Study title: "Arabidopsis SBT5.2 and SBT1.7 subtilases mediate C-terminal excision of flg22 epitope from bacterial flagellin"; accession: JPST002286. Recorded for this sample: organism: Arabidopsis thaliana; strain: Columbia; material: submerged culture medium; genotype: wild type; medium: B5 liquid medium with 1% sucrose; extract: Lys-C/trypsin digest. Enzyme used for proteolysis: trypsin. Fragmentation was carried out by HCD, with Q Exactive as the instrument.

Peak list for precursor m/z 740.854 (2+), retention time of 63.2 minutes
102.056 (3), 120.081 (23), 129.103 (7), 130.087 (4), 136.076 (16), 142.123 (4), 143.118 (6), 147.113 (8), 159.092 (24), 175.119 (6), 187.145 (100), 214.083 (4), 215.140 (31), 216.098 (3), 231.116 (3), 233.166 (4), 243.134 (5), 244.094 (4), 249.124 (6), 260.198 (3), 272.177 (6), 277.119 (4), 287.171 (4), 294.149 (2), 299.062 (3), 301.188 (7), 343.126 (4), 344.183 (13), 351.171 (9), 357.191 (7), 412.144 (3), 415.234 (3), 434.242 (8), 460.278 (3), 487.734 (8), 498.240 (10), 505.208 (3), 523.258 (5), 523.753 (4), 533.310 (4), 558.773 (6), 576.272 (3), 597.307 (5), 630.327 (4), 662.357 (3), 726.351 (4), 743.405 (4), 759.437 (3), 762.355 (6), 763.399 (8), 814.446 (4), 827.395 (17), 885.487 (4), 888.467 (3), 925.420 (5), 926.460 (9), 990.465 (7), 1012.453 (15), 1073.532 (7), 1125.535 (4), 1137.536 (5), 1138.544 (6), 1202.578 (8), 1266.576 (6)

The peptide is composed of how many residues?
It contains 12 residues.

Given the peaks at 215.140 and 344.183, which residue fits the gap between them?
Here the gap is 129.043, a match for glutamate (E) with its residue mass of 129.043.

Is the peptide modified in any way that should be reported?
Yes, the peptide is modified: oxidation on M11.

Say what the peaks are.
147.113 y1 +K; 294.149 y2 +M[Oxidation]; 351.171 y3 +G; 498.240 y4 +F; 597.307 y5 +V; 726.351 y6 +E; 827.395 y7 +T; 990.465 y8 +Y; 1137.536 y9 +F; 1266.576 y10 +E; 215.140 b2 +TI; 344.183 b3 +E; 129.103 y1-H2O; 130.087 y1-NH3; 277.119 y2-NH3; 287.171 y3-CH4SO; 434.242 y4-CH4SO; 533.310 y5-CH4SO; 662.357 y6-CH4SO; 763.399 y7-CH4SO; 926.460 y8-CH4SO; 1073.532 y9-CH4SO; 1202.578 y10-CH4SO; 187.145 a2; 243.134 internal IE; 102.056 Imm-E; 120.081 Imm-F; 136.076 Imm-Y; 1138.544 y9 isotope

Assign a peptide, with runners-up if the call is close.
{"TIEFYTEVFGM[Oxidation]K": "99%"}
Probably mixed in: GIWISYWSQADR/2 at m/z 741.36, with 175.119 y1; 357.191 b3; 576.272 y5; 762.355 y6; 925.420 y7; 1012.453 y8; 1125.535 y9